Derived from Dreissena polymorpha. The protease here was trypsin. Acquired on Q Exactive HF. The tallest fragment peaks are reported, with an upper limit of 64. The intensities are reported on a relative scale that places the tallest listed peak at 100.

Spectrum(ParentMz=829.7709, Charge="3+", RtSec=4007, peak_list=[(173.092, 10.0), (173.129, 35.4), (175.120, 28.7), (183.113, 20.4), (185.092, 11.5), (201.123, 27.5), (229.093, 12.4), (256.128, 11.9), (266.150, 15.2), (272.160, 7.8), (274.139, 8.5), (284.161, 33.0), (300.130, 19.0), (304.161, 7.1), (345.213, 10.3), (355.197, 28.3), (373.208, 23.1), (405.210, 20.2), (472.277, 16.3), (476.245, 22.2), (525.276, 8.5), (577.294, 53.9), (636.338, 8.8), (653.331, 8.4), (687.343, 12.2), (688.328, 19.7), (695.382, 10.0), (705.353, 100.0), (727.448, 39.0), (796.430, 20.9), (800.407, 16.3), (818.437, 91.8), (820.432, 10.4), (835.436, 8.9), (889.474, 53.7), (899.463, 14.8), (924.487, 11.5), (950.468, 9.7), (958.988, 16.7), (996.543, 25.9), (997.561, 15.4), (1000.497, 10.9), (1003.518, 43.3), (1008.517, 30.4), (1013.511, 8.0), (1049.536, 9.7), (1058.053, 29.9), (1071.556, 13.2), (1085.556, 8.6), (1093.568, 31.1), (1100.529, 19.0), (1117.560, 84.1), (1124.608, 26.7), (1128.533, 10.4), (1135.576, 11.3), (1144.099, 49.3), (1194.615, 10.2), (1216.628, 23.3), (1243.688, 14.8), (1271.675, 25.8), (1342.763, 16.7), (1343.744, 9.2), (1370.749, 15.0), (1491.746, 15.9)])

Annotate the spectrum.
y1 (175.120), y2 (304.161), y3 (405.210), y4 (476.245), y5 (577.294), y6 (705.353), y7 (818.437), y8 (889.474), y9 (1003.518), y10 (1117.560), y11 (1216.628), y13 (1491.746), y17 2+ (958.988), y18 2+ (1008.517), y19 2+ (1058.053), y20 2+ (1093.568), y21 2+ (1144.099), y22 2+ (1194.615), b2 (201.123), b4 (373.208), b5 (472.277), b7 (727.448), b10 (996.543), b11 (1124.608), b12 (1271.675), b12 2+ (636.338), b13 (1370.749), b16 2+ (835.436), y6-H2O (687.343), y6-NH3 (688.328), y10-NH3 (1100.529), y17-NH3 2+ (950.468), y19-NH3 2+ (1049.536), y21-NH3 2+ (1135.576), b2-H2O (183.113), b3-H2O (284.161), b4-H2O (355.197), a2 (173.129), a4 (345.213), a12 (1243.688), internal-TA (173.092), internal-NN (229.093), internal-TTA-H2O (256.128), internal-TAV (272.160), internal-TTA (274.139), internal-NNA (300.130)

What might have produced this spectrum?
VTTAVVRPGDQFVNNAIQTATER (0.99)